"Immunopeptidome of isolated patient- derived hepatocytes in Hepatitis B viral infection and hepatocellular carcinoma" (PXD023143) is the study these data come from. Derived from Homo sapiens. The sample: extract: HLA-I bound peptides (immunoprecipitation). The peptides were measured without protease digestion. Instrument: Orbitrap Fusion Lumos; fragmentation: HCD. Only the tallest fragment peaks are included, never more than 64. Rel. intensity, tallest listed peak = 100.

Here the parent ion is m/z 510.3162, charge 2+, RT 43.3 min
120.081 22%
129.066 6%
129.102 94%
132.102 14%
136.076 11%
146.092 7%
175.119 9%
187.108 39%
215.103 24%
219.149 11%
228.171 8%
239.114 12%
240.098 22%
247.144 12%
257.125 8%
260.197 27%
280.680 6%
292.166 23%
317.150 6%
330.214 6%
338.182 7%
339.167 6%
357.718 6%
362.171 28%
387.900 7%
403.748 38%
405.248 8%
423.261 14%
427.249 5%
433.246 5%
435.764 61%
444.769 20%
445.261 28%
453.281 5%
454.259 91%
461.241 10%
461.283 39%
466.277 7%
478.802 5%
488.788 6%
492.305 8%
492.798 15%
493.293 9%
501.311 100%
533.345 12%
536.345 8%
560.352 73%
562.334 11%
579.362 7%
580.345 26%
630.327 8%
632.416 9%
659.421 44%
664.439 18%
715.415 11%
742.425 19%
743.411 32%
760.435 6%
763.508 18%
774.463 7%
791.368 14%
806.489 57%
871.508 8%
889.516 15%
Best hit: QQVKLYKL
Confidence in the match: firm
Formula: C48H82N12O12
Monoisotopic mass: 1018.6175 Da
From protein: Golgin subfamily A member 5 (GOLGA5, Q8TBA6)
Taxon: Homo sapiens
Observed mass: 1018.618 Da
Residues whose order the peaks leave open: none
Matched peaks:
120.081 22% none
129.066 6% none
129.102 94% none
132.102 14% y_1
136.076 11% Y immonium
146.092 7% none
175.119 9% none
187.108 39% none
215.103 24% none
219.149 11% none
228.171 8% none
239.114 12% b_2-18
240.098 22% b_2-17
247.144 12% none
257.125 8% b_2
260.197 27% y_2
280.680 6% none
292.166 23% none
317.150 6% none
330.214 6% none
338.182 7% b_3-18
339.167 6% b_3-17
357.718 6% none
362.171 28% none
387.900 7% none
403.748 38% none
405.248 8% y_3-18
423.261 14% y_3
427.249 5% none
433.246 5% none
435.764 61% b_7-18^2
444.769 20% b_7^2
445.261 28% none
453.281 5% none
454.259 91% none
461.241 10% none
461.283 39% none
466.277 7% b_4-18
478.802 5% none
488.788 6% none
492.305 8% none
492.798 15% none
493.293 9% none
501.311 100% p-18^2
533.345 12% internal KLYK
536.345 8% y_4
560.352 73% none
562.334 11% none
579.362 7% b_5-18
580.345 26% b_5-17
630.327 8% none
632.416 9% none
659.421 44% none
664.439 18% y_5
715.415 11% none
742.425 19% b_6-18
743.411 32% b_6-17
760.435 6% b_6
763.508 18% y_6
774.463 7% none
791.368 14% none
806.489 57% none
871.508 8% b_7-17
889.516 15% none